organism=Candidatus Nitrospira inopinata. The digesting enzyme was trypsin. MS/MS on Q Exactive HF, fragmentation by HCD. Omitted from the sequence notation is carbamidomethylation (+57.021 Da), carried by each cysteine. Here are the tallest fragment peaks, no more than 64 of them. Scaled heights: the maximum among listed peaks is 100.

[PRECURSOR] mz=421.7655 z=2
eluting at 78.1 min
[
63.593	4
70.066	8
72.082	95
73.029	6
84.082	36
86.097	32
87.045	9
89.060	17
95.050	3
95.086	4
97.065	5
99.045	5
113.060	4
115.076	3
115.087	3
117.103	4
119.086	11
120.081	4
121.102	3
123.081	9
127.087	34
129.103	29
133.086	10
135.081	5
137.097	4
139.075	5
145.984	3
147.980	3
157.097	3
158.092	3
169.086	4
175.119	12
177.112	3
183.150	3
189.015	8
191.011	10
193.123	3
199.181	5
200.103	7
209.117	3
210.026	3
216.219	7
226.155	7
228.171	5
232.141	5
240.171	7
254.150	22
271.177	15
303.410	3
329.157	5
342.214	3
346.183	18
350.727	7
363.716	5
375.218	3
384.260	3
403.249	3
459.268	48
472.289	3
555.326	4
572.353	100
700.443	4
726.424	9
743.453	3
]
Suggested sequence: VK[Carbamyl]LLNGR (low); alternatively [Carbamyl]-VKLLNGR (very low)
These differ only in where the modification sits.
From protein: Nitrite oxidoreductase, alpha subunit (nxrA, A0A0S4KRS1); Taxon: Candidatus Nitrospira; Measured neutral mass: 841.516 Da
Peak identities (top candidate): [(175.12, "y1"), (232.14, "y2"), (346.18, "y3"), (459.27, "y4"), (572.35, "y5"), (743.45, "y6"), (271.18, "b2"), (384.26, "b3"), (158.09, "y1-17"), (329.16, "y3-17"), (555.33, "y5-17"), (726.42, "y6-17"), (363.72, "y6-17^2"), (254.15, "b2-17"), (240.17, "b4-18^2"), (72.08, "imm(V)"), (86.10, "imm(L/I)")]